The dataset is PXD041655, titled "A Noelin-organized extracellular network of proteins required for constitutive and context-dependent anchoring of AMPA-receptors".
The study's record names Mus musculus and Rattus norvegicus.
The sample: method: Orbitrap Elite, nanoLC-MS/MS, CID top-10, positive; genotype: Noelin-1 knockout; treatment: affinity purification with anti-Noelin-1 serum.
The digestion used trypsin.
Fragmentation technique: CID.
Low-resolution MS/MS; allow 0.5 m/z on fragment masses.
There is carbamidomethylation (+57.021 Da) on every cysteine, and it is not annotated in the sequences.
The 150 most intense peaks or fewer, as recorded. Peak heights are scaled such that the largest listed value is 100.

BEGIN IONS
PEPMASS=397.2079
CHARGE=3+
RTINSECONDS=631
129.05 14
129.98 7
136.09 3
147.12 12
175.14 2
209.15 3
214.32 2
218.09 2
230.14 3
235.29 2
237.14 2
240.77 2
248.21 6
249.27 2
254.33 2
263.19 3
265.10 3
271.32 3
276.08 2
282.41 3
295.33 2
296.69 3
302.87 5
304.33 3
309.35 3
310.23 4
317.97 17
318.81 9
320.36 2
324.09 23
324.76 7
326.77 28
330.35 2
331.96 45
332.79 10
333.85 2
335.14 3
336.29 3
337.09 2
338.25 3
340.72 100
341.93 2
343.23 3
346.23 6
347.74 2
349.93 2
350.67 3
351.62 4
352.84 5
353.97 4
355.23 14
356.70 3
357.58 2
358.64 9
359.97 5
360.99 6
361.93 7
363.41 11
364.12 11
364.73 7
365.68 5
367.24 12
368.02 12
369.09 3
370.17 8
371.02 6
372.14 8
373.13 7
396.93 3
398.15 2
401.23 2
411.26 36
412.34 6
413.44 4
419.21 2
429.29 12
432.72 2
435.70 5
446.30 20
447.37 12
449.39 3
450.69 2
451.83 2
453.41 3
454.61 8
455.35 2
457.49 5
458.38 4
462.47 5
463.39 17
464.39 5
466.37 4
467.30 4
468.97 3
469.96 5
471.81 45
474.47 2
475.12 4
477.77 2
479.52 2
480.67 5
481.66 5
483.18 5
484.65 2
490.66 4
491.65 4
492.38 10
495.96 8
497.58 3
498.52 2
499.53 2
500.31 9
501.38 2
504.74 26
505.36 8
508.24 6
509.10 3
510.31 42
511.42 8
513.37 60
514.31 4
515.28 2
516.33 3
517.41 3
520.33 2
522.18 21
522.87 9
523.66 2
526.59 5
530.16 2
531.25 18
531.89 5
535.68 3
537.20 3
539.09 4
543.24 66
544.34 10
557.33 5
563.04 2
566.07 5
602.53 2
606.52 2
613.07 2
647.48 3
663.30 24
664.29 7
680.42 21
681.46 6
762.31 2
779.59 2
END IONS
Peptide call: RGASGNHVYTK
Estimated probability: 0.99
Alternatives: -
PTMs: none | Molecular formula: C50H80N18O16 | Protein match: Alpha-2-macroglobulin-P (A2m, Q6GQT1) | Organism: Mus musculus | Residues the ladder does not order: R1-S4
Fragment annotation:
m/z 129.05: a1 or y1-18
m/z 136.09: Y immonium
m/z 147.12: y1
m/z 248.21: y2
m/z 324.09: y5^2+
m/z 331.96: b7-18^2+
m/z 340.72: b7^2+
m/z 355.23: b4-17
m/z 372.14: b4
m/z 411.26: y3
m/z 412.34: y3 isotope
m/z 429.29: b5
m/z 471.81: b9^2+
m/z 510.31: y4
m/z 511.42: y4 isotope
m/z 513.37: b10-18^2+
m/z 522.18: b10^2+
m/z 543.24: b6
m/z 544.34: b6 isotope
m/z 680.42: b7
m/z 681.46: b7 isotope